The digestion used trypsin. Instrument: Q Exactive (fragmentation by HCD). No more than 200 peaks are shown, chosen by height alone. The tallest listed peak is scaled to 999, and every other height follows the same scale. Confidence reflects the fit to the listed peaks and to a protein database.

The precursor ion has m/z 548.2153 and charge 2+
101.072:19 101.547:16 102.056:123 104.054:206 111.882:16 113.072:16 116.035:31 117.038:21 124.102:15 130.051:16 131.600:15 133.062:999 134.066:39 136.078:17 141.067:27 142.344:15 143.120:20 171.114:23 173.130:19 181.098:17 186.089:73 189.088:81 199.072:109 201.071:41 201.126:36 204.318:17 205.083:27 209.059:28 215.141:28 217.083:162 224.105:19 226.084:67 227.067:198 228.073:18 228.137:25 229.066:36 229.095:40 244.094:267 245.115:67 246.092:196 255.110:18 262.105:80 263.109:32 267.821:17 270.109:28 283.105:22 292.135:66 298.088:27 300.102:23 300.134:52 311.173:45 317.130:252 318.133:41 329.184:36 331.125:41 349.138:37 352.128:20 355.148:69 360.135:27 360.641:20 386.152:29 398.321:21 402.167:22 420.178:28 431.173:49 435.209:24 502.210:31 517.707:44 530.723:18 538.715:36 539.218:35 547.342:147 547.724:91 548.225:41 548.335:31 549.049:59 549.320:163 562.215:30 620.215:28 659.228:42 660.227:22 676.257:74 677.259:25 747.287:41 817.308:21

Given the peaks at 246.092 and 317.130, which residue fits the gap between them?
The observed gap, 71.038, agrees with the residue mass of alanine (A), 71.037.

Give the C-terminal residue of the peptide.
Asparagine, i.e. N.

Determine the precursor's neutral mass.
Multiplying (m/z − 1.00728) by 2 gives a neutral mass of 1094.416 Da.

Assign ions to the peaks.
  133.062 y1
  262.105 y2
  349.138 y3
  420.178 y4
  246.092 b2
  317.130 b3
  562.215 b5
  676.257 b6
  116.035 y1-NH3
  244.094 y2-H2O
  331.125 y3-H2O
  402.167 y4-H2O
  229.066 b2-NH3
  300.102 b3-NH3
  659.228 b6-NH3
  817.308 b8-NH3
  186.089 int. NA
  189.088 int. SE-CO
  199.072 int. SE-H2O
  217.083 int. SE
  229.095 int. NN
  300.134 int. NNA
  360.135 int. MNN
  431.173 int. NAMN
  102.056 imm E
  104.054 imm M
  134.066 y1 isotope
  263.109 y2 isotope
  318.133 b3 isotope
  660.227 b6-NH3 isotope
  677.259 b6 isotope

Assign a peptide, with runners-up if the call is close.
  MNAMNNASEN, 99%

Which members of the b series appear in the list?
b2, b3, b5 and b6.

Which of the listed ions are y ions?
y1, y2, y3 and y4.